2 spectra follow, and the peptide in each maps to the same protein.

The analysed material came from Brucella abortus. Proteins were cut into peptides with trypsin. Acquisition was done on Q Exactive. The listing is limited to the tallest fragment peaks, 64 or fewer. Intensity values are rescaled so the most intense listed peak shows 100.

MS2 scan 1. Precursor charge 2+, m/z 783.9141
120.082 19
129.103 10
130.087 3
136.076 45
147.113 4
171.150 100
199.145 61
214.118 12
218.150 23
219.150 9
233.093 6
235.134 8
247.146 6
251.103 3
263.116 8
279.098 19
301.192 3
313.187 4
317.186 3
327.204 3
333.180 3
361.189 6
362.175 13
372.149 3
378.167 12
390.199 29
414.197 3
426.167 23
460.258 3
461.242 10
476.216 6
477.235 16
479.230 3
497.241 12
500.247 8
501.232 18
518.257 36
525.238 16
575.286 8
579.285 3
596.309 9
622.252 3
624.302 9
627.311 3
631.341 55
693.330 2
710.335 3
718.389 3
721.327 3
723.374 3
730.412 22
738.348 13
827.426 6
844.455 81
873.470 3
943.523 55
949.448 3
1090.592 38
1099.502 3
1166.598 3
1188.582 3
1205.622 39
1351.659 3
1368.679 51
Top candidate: VVYDFVNVIQGDAK
Assignment confidence: firm
Identified fragments: 120.082 [imm. F], 129.103 [y1-H2O], 130.087 [y1-NH3], 136.076 [imm. Y], 147.113 [y1], 171.150 [a2], 199.145 [b2], 214.118 [VN internal], 218.150 [y2], 219.150 [FV-CO internal], 247.146 [FV internal], 251.103 [YD-CO internal], 279.098 [YD internal], 313.187 [VNV internal], 327.204 [NVI internal], 333.180 [y3], 361.189 [FVN internal], 372.149 [QGDA internal], 378.167 [VYD internal], 390.199 [y4], 414.197 [IQGD internal], 426.167 [YDF internal], 460.258 [FVNV internal], 476.216 [DFVN internal], 477.235 [b4], 500.247 [y5-H2O], 501.232 [y5-NH3], 518.257 [y5], 525.238 [VYDF internal], 596.309 [a5], 624.302 [b5], 631.341 [y6], 723.374 [b6], 730.412 [y7], 827.426 [y8-NH3], 844.455 [y8], 943.523 [y9], 1090.592 [y10], 1188.582 [y11-NH3], 1205.622 [y11], 1351.659 [y12-NH3], 1368.679 [y12]

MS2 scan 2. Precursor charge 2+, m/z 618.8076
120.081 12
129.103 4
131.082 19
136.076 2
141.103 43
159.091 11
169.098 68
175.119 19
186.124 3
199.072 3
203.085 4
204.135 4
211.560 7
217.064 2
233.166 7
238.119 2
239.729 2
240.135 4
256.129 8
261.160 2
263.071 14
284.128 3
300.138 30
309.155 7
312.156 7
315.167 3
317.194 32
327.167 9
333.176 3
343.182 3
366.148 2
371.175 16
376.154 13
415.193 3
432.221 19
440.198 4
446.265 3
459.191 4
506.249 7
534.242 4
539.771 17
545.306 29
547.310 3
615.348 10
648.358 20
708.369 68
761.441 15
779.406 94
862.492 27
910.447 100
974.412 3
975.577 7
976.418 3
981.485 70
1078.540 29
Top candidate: SAPAMAYLDAAR
Assignment confidence: firm
Identified fragments: 131.082 [a2], 136.076 [imm. Y], 141.103 [AP-CO internal], 169.098 [AP internal], 175.119 [y1], 203.085 [AM internal], 238.119 [b3-H2O], 240.135 [APA internal], 256.129 [b3], 300.138 [PAM internal], 309.155 [b4-H2O], 317.194 [y3], 327.167 [b4], 366.148 [MAY internal], 371.175 [APAM internal], 415.193 [y4-NH3], 432.221 [y4], 440.198 [b5-H2O], 534.242 [PAMAY internal], 539.771 [y10 2+], 545.306 [y5], 708.369 [y6], 779.406 [y7], 910.447 [y8], 981.485 [y9], 1078.540 [y10]
Likely also present: M[Oxidation]DLTITTLEGK, 2+, precursor 619.32. Ions: 204.135 [y2], 263.071 [b2], 333.176 [y3], 376.154 [b3], 446.265 [y4], 547.310 [y5], 648.358 [y6], 761.441 [y7], 862.492 [y8], 975.577 [y9]

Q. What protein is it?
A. Septum site-determining protein MinD (minD, Q577D4).

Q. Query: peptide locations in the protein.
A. VVYDFVNVIQGDAK (56-69), SAPAMAYLDAAR (232-243).

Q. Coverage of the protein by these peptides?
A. Together they cover 26 out of 271 residues (10%).